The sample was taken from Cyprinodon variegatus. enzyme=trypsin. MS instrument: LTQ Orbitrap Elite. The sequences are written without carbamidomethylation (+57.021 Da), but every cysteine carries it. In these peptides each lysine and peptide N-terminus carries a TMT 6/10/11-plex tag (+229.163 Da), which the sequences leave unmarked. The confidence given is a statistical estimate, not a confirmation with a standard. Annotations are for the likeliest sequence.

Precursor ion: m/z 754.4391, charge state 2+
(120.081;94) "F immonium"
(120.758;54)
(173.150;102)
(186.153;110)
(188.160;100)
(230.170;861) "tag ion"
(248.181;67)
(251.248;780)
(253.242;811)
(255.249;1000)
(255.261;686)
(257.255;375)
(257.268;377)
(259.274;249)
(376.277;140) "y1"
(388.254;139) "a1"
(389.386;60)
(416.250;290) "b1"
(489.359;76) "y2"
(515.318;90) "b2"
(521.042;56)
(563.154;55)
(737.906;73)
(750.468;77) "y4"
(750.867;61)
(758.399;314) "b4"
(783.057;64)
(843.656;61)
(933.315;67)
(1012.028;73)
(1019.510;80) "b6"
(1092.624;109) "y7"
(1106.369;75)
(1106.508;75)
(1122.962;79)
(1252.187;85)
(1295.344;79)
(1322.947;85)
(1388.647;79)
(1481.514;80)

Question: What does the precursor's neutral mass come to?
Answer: Mass (neutral) 1506.864 Da, computed as (m/z − 1.00728) × 2.

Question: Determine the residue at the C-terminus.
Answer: It is lysine (K).

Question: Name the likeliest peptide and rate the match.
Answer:
1) WVQDFNIK, 98%

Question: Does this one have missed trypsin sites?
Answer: Missed sites: 0.

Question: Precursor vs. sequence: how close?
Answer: The mass error is +2.4 ppm, as the calculated m/z is 754.4373.